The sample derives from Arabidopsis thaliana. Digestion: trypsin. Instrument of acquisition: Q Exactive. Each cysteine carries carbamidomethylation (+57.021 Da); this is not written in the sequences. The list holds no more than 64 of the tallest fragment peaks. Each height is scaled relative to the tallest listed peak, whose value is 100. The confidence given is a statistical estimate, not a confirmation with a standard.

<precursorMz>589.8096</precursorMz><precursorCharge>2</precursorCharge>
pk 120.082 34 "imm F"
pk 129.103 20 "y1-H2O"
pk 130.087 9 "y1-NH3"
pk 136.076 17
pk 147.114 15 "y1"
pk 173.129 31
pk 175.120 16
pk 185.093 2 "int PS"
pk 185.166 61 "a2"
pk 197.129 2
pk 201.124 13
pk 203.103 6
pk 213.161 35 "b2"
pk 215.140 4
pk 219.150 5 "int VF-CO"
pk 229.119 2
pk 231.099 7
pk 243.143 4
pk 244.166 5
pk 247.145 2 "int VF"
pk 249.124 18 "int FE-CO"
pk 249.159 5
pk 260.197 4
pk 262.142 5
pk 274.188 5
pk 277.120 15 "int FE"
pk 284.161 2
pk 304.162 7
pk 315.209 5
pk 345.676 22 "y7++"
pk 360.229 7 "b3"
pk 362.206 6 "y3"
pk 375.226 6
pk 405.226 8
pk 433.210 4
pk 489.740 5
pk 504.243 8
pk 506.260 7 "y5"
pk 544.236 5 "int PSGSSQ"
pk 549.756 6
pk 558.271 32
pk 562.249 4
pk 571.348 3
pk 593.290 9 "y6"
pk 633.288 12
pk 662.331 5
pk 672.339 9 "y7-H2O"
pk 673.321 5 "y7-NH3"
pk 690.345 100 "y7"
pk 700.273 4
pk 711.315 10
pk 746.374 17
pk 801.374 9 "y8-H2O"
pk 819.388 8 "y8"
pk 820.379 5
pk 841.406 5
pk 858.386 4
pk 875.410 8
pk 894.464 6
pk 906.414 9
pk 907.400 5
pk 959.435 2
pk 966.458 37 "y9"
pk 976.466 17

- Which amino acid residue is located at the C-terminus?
  Lysine, symbol K.

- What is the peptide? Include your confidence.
  LVFEPSGSSQK [99%]

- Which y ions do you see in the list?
  y1, y3, y5, y6, y7, y8 and y9.

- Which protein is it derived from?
  Peroxisomal isocitrate dehydrogenase [NADP] (ICDH, Q9SLK0), residues 156 to 166; the same sequence is also encoded elsewhere (other genes: 4).